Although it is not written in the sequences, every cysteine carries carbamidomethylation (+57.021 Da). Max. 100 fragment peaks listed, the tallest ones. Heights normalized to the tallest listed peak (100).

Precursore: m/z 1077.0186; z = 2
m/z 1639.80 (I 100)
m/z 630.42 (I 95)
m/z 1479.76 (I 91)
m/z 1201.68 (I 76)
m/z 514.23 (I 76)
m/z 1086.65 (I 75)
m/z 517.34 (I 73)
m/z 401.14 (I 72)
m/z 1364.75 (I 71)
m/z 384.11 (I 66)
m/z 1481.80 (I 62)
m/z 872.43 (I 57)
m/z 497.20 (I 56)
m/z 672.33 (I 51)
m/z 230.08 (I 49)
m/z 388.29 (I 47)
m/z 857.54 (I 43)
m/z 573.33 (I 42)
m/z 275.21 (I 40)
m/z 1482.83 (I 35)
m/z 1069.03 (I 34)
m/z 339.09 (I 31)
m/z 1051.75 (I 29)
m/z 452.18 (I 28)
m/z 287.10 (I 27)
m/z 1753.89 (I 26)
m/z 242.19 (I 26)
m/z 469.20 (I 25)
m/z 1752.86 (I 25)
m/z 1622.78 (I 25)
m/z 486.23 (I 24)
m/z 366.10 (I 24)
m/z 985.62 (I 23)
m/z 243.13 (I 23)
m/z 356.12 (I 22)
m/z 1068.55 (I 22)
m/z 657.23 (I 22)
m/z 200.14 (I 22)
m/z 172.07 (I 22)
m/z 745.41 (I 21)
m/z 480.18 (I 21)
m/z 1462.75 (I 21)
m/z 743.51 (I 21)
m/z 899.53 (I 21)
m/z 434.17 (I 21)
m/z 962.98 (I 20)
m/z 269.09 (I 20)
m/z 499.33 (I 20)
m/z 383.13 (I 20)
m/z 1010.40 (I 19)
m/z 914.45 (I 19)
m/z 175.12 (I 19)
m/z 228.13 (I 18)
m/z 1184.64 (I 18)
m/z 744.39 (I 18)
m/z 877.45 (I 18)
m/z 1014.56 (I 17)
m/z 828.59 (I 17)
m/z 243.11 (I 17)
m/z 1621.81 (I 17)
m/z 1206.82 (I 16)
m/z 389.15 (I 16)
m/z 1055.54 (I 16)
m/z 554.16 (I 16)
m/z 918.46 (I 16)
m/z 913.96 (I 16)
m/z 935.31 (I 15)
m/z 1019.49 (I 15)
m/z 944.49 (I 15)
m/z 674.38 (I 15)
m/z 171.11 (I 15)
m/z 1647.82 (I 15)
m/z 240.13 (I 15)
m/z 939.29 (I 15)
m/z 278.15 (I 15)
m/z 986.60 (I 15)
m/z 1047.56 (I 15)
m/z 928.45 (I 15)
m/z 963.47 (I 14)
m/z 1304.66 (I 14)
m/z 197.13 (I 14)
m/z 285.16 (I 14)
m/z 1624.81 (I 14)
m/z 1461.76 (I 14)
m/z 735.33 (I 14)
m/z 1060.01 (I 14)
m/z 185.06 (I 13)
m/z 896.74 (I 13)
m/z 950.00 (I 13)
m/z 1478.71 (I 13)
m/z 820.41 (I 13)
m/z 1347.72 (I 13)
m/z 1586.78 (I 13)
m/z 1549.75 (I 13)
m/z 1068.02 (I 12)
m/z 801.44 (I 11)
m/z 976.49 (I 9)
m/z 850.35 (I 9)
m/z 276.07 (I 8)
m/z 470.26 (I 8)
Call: DNGNLCDYDTQNILELKK
ID confidence: high
Error: +5.6 ppm
Share of listed intensity explained: 57%
Bonds covered: 15 of 17
From protein: Shugoshin 2 (SGO2, Q562F6)
Measured neutral mass: 2152.023 Da
Identified fragments:
m/z 172.07: NG internal
m/z 200.14: NL-CO internal
m/z 228.13: NL internal
m/z 230.08: b2
m/z 242.19: LK internal
m/z 243.11: QN internal
m/z 243.13: LE internal
m/z 269.09: b3-H2O
m/z 275.21: y2
m/z 276.07: CD internal
m/z 285.16: GNL internal
m/z 287.10: b3
m/z 383.13: b4-H2O
m/z 384.11: b4-NH3
m/z 388.29: y3
m/z 389.15: LCD internal
m/z 401.14: b4
m/z 470.26: NILE internal
m/z 497.20: b5-NH3
m/z 499.33: y4-H2O
m/z 514.23: b5
m/z 517.34: y4
m/z 554.16: CDYD internal
m/z 630.42: y5
m/z 657.23: b6-NH3
m/z 743.51: y6
m/z 820.41: y13^2
m/z 857.54: y7
m/z 935.31: b8-NH3
m/z 1019.49: y17^2
m/z 1068.02: precursor-H2O^2
m/z 1086.65: y9
m/z 1184.64: y10-NH3
m/z 1201.68: y10
m/z 1347.72: y11-NH3
m/z 1364.75: y11
m/z 1461.76: y12-H2O
m/z 1462.75: y12-NH3
m/z 1479.76: y12
m/z 1621.81: y13-H2O
m/z 1622.78: y13-NH3
m/z 1639.80: y13
m/z 1752.86: y14

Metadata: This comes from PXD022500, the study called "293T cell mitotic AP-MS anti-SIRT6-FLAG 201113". Sample origin: Homo sapiens. Paclitaxel-arrested 293T cells lysed, anti-FLAG immunoprecipitation, SDS-PAGE, in-gel tryptic digestion; nano-LC C18 120 min gradient, Q Exactive HF-X DDA, ion trap CID MS/MS; Sequest HT/Proteome Discoverer and SAINT scoring. Protease used: trypsin. Precursor fragmentation: HCD.